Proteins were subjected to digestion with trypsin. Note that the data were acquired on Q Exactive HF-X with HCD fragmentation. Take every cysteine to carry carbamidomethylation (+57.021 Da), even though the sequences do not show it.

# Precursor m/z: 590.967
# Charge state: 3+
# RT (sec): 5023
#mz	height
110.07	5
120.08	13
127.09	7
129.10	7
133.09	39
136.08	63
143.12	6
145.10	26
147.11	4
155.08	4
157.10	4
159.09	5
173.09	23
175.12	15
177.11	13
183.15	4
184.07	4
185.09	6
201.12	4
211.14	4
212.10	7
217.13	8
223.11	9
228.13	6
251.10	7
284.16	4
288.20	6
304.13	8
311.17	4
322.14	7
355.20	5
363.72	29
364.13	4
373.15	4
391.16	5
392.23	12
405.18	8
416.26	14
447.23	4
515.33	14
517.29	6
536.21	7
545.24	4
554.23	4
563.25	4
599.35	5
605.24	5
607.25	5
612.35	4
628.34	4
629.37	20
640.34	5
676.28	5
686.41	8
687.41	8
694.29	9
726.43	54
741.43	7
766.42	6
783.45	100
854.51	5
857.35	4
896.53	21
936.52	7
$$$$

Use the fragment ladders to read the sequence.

The neutral mass is 1769.879 Da for the 3+ precursor at m/z 590.967.

The y series goes from the C-terminus, and its starting value is water plus a proton (19.018):
y1 175.12: +156.10 = R
y2 288.20: +113.08 = L/I
y3 416.26: +128.06 = Q
y4 515.33: +99.07 = V
y5 629.37: +114.04 = N
y6 726.43: +97.06 = P
y7 783.45: +57.02 = G
y8 896.53: +113.08 = L/I
Between the last y ion and the whole peptide (MH+): 874.36 = residues left unassigned

Reading from the N-terminal end, the b series starts at a proton (1.007):
b2 173.09: +172.08 = a gap that fits A + T (order open)
b3 304.13: +131.04 = M
b4 391.16: +87.03 = S
b5 554.23: +163.07 = Y

b 554.23 plus y 896.53 differs from the neutral mass plus two protons by 321.13 = residues left unassigned

So far the sequence reads (172.08 Da)MSY(321.13 Da)LGPNVQLR, with masses in place of the unread parts. Any L could be I.

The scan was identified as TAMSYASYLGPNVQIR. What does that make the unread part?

172.08 = TA (calculated 172.085)
321.13 = ASY (calculated 321.132)
Total: 1769.877 Da calculated, 1769.879 Da from the precursor.

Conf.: near certain, 99%
Ion assignments:
  136.08 Y immonium
  145.10 a2
  155.08 b2-18
  173.09 b2
  175.12 y1
  212.10 internal-PN
  223.11 internal-SY-28
  228.13 internal-VQ
  251.10 internal-SY
  288.20 y2
  304.13 b3
  311.17 internal-PNV
  322.14 internal-SYA
  355.20 y6-17^2
  363.72 y6^2
  373.15 b4-18
  391.16 b4
  392.23 y7^2
  416.26 y3
  515.33 y4
  536.21 b5-18
  554.23 b5
  607.25 b6-18
  612.35 y5-17
  629.37 y5
  694.29 b7-18
  726.43 y6
  766.42 y7-17
  783.45 y7
  857.35 b8-18
  896.53 y8